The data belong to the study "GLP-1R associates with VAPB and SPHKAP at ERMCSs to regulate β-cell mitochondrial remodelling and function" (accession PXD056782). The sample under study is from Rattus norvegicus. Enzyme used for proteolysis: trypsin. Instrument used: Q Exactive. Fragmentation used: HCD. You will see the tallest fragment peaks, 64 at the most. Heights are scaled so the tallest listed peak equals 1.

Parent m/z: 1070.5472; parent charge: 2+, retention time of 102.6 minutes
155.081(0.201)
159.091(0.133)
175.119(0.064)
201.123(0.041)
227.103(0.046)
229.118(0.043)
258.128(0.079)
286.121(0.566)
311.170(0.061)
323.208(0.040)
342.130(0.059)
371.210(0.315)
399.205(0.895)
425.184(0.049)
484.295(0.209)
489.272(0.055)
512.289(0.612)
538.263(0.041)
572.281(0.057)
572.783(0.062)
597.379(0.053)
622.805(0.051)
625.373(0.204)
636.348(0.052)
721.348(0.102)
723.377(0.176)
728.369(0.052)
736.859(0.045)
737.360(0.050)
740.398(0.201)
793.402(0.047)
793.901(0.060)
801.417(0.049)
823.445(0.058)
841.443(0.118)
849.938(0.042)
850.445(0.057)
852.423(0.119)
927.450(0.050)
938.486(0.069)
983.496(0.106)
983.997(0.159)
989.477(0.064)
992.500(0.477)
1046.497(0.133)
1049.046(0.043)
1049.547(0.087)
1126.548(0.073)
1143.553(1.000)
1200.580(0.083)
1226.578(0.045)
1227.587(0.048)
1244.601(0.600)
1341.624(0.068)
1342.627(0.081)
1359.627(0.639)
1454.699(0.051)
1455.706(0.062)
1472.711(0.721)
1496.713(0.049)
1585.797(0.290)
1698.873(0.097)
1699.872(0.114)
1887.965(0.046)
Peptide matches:
1. (carb)-IPGMLIIDTPGHESFSNLR	65%
2. other	35%
Measured neutral mass: 2139.080 Da
Ions assigned: [(175.119, "y1"), (489.272, "y4"), (636.348, "y5"), (723.377, "y6"), (852.423, "y7"), (989.477, "y8"), (1046.497, "y9"), (1143.553, "y10"), (572.281, "y10++"), (1244.601, "y11"), (622.805, "y11++"), (1359.627, "y12"), (1472.711, "y13"), (736.859, "y13++"), (1585.797, "y14"), (793.402, "y14++"), (1698.873, "y15"), (849.938, "y15++"), (992.500, "y18++"), (311.170, "b3"), (983.496, "b18++"), (1226.578, "y11-H2O"), (1227.587, "y11-NH3"), (1341.624, "y12-H2O"), (1454.699, "y13-H2O"), (983.997, "y18-NH3++"), (155.081, "internal PG"), (201.123, "internal ID-CO"), (229.118, "internal ID"), (286.121, "internal PGM"), (399.205, "internal PGML"), (512.289, "internal PGMLI"), (625.373, "internal PGMLII"), (572.783, "y10++ 13C"), (737.360, "y13++ 13C"), (793.901, "y14++ 13C"), (850.445, "y15++ 13C"), (1342.627, "y12-H2O 13C"), (1455.706, "y13-H2O 13C"), (1699.872, "y15 13C")]